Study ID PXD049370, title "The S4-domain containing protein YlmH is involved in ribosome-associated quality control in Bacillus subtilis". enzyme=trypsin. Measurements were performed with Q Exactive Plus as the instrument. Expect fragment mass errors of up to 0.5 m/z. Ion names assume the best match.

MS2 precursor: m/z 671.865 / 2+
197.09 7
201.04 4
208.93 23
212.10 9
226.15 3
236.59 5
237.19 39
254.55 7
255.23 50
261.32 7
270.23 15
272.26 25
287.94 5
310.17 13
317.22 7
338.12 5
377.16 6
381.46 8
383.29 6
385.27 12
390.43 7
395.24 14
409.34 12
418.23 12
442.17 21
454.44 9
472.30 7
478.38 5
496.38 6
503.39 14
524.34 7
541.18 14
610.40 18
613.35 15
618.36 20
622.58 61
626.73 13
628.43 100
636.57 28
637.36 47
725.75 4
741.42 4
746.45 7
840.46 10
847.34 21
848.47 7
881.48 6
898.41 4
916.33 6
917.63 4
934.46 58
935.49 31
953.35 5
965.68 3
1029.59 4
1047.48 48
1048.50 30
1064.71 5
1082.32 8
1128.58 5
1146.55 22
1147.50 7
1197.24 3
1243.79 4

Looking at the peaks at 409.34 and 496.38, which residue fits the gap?
Measured gap 87.04 versus residue mass 87.03: a match to serine (S).

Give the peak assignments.
197.09 (b2+), 261.32 (y2+), 381.46 (a4+), 409.34 (b4+), 478.38 (b5-H2O+), 496.38 (b5+), 503.39 (y4+), 524.34 (y9++), 613.35 (y11-H2O++), 618.36 (y5+), 622.58 (y11++), 746.45 (y6+), 840.46 (b8+), 847.34 (y7+), 848.47 (y7+ 13C), 916.33 (y8-H2O+), 934.46 (y8+), 935.49 (y8+ 13C), 953.35 (b9+), 1029.59 (y9-H2O+), 1047.48 (y9+), 1048.50 (y9+ 13C), 1064.71 (b10-H2O+), 1082.32 (b10+), 1128.58 (y10-H2O+), 1146.55 (y10+), 1147.50 (y10+ 13C), 1243.79 (y11+)

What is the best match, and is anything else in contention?
VPVLSTQDLENK (99%)

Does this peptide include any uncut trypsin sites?
It has none.